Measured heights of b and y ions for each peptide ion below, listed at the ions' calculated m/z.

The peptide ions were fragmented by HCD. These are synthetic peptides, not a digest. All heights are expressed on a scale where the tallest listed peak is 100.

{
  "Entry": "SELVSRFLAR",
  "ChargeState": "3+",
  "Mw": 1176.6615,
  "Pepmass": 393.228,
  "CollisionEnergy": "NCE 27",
  "peaks": {"175.119": [4, "y1"], "217.082": [15, "b2"], "246.156": [1, "y2"], "330.166": [1, "b3"], "331.708": [1, "y5++"], "359.240": [1, "y3"], "375.224": [12, "y6++"], "424.759": [30, "y7++"], "429.234": [1, "b4"], "481.301": [100, "y8++"], "506.309": [2, "y4"], "545.822": [13, "y9++"], "749.442": [1, "y6"]}
}

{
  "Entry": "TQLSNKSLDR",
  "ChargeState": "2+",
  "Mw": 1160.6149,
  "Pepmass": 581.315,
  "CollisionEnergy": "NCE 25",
  "peaks": {"175.119": [37, "y1"], "230.114": [100, "b2"], "290.146": [8, "y2"], "343.198": [21, "b3"], "403.230": [5, "y3"], "410.220": [4, "y7++"], "430.230": [7, "b4"], "466.762": [51, "y8++"], "490.262": [22, "y4"], "530.791": [17, "y9++"], "618.357": [11, "y5"], "672.367": [3, "b6"], "732.400": [16, "y6"], "759.400": [4, "b7"], "819.432": [78, "y7"], "872.484": [3, "b8"], "932.516": [93, "y8"], "987.511": [25, "b9"]}
}

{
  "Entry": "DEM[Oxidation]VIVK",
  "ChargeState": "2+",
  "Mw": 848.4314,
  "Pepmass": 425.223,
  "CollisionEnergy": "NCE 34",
  "peaks": {"147.113": [100, "y1"], "245.077": [36, "b2"], "246.181": [92, "y2"], "303.188": [2, "y5++"], "359.265": [40, "y3"], "367.709": [1, "y6++"], "392.112": [60, "b3"], "458.334": [40, "y4"], "491.181": [21, "b4"], "604.265": [2, "b5"], "605.369": [43, "y5"], "734.412": [4, "y6"]}
}

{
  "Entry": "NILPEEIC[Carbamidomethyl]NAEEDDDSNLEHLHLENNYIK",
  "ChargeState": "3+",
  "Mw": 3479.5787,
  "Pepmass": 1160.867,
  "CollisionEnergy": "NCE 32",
  "peaks": {"147.113": [4, "y1"], "228.134": [100, "b2"], "260.197": [4, "y2"], "341.218": [38, "b3"], "423.260": [3, "y3"], "537.303": [5, "y4"], "651.346": [12, "y5"], "696.356": [4, "b6"], "780.389": [9, "y6"], "809.440": [2, "b7"], "818.926": [2, "y13++"], "862.442": [5, "y14++"], "893.473": [12, "y7"], "919.955": [4, "y15++"], "977.469": [7, "y16++"], "1030.532": [19, "y8"], "1034.982": [5, "y17++"], "1099.503": [3, "y18++"], "1143.616": [10, "y9"], "1164.025": [8, "y19++"], "1199.543": [8, "y20++"], "1256.565": [7, "y21++"], "1280.675": [9, "y10"], "1336.580": [7, "y22++"], "1393.122": [2, "y23++"], "1409.717": [4, "y11"], "1527.663": [2, "b13"], "1570.691": [15, "y26++"], "1723.876": [5, "y14"]}
}

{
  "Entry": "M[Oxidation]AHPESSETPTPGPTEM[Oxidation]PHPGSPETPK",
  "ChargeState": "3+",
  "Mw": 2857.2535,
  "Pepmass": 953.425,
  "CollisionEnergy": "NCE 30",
  "peaks": {"244.166": [80, "y2"], "345.213": [8, "y3"], "356.139": [79, "b3"], "523.767": [7, "y10++"], "571.309": [11, "y5"], "760.856": [19, "y14++"], "812.415": [100, "y8"], "837.893": [93, "y16++"], "885.341": [24, "b8"], "936.943": [7, "y18++"], "986.388": [46, "b9"], "1046.526": [38, "y10"], "1184.489": [42, "b11"]}
}

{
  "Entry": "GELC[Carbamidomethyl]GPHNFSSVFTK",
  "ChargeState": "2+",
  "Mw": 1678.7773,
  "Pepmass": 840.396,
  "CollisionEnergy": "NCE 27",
  "peaks": {"147.113": [27, "y1"], "187.071": [12, "b2"], "248.160": [66, "y2"], "300.155": [17, "b3"], "395.229": [69, "y3"], "460.186": [11, "b4"], "494.297": [11, "y4"], "517.208": [7, "b5"], "533.769": [6, "y9++"], "581.329": [12, "y5"], "582.296": [15, "y10++"], "593.751": [2, "b11++"], "610.807": [33, "y11++"], "643.285": [6, "b12++"], "668.361": [20, "y6"], "690.822": [89, "y12++"], "716.819": [4, "b13++"], "747.364": [100, "y13++"], "751.319": [24, "b7"], "767.343": [10, "b14++"], "811.885": [9, "y14++"], "815.430": [21, "y7"], "865.362": [20, "b8"], "929.473": [28, "y8"], "1012.431": [16, "b9"], "1066.532": [9, "y9"], "1099.463": [14, "b10"], "1163.584": [35, "y10"], "1186.495": [14, "b11"], "1220.606": [50, "y11"], "1285.563": [44, "b12"], "1380.636": [13, "y12"], "1432.631": [35, "b13"], "1493.721": [2, "y13"], "1533.679": [6, "b14"]}
}

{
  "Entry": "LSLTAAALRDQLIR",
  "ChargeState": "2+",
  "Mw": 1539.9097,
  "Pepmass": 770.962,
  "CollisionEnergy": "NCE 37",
  "peaks": {"175.119": [97, "y1"], "201.123": [39, "b2"], "288.203": [10, "y2"], "314.207": [4, "b3"], "401.287": [6, "y3"], "415.255": [9, "b4"], "486.292": [4, "b5"], "492.801": [5, "y8++"], "528.320": [6, "y9++"], "529.346": [100, "y4"], "557.329": [2, "b6"], "563.838": [8, "y10++"], "570.822": [1, "b11++"], "614.362": [7, "y11++"], "627.364": [6, "b12++"], "628.366": [5, "b7"], "644.373": [20, "y5"], "670.904": [10, "y12++"], "714.420": [15, "y13++"], "741.451": [2, "b8"], "800.474": [2, "y6"], "897.552": [15, "b9"], "913.558": [3, "y7"], "984.595": [2, "y8"], "1012.579": [68, "b10"], "1055.632": [4, "y9"], "1126.669": [5, "y10"], "1140.637": [11, "b11"], "1227.717": [2, "y11"], "1253.721": [17, "b12"], "1366.805": [17, "b13"]}
}

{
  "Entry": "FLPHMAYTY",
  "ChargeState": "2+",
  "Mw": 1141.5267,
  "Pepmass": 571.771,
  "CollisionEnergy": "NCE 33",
  "peaks": {"182.081": [100, "y1"], "261.160": [17, "b2"], "283.129": [46, "y2"], "495.271": [9, "b4"], "626.312": [14, "b5"], "648.270": [3, "y5"], "697.349": [34, "b6"], "860.412": [26, "b7"], "882.381": [24, "y7"], "961.460": [6, "b8"]}
}